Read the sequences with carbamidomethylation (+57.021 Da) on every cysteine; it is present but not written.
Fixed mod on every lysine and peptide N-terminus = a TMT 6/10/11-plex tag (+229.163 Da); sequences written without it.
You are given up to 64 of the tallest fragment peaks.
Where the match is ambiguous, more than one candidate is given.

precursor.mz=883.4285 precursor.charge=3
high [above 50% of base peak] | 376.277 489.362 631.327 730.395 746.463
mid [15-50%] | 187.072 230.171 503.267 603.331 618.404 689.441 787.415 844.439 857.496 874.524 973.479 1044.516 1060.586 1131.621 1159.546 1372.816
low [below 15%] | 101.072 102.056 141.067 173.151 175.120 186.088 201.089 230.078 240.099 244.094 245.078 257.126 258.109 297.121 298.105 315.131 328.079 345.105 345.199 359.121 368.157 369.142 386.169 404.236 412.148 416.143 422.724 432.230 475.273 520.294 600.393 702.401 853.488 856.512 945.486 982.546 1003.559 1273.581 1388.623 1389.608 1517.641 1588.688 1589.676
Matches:
  DSAQVGGEADNDEAGEQGAEIK, secure, 99%
PTMs: only the fixed ones
Precursor mass error: +0.8 ppm
Bond coverage: 21 of 21
From protein: Conserved hypothetical membrane protein (H16_B2071, Q0JZH1)
Location: 1203-1224
Precursor neutral mass: 2647.264 Da
Order taken from the database: none
Peak assignments:
* 101.07 = imm Q
* 102.06 = imm E
* 186.09 = internal QG
* 187.07 = internal GE
* 201.09 = internal EA
* 230.08 = internal DN
* 230.17 = tag ion
* 240.10 = internal EQ-H2O
* 244.09 = internal GGE
* 245.08 = internal DE
* 257.13 = internal QGA
* 258.11 = internal EQ
* 297.12 = internal GEQ-H2O
* 315.13 = internal GEQ
* 345.11 = internal DND
* 345.20 = b1+
* 359.12 = internal NDE
* 376.28 = y1+
* 386.17 = internal AGEQ
* 404.24 = a2+
* 416.14 = internal ADND
* 432.23 = b2+
* 475.27 = a3+
* 489.36 = y2+
* 503.27 = b3+
* 600.39 = y3-H2O+
* 603.33 = a4+
* 618.40 = y3+
* 631.33 = b4+
* 689.44 = y4+
* 702.40 = a5+
* 730.40 = b5+
* 746.46 = y5+
* 787.42 = b6+
* 844.44 = b7+
* 856.51 = y6-H2O+
* 857.50 = y6-NH3+
* 874.52 = y6+
* 945.49 = a8+
* 973.48 = b8+
* 1003.56 = y7+
* 1044.52 = b9+
* 1060.59 = y8+
* 1131.62 = y9+
* 1159.55 = b10+
* 1273.58 = b11+
* 1388.62 = b12+
* 1588.69 = b14+

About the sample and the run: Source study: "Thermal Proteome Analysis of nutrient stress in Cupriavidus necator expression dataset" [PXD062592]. The sample under study is from Cupriavidus necator H16. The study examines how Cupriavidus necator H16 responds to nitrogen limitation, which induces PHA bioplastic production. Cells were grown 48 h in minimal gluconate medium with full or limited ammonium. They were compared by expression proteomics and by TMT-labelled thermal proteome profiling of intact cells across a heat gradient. Recorded for this sample: strain: H16; material: cells. Protein digestion was performed with trypsin. Data acquired on Q Exactive. Fragments with a clear isotope pattern were recalculated as singly charged ions.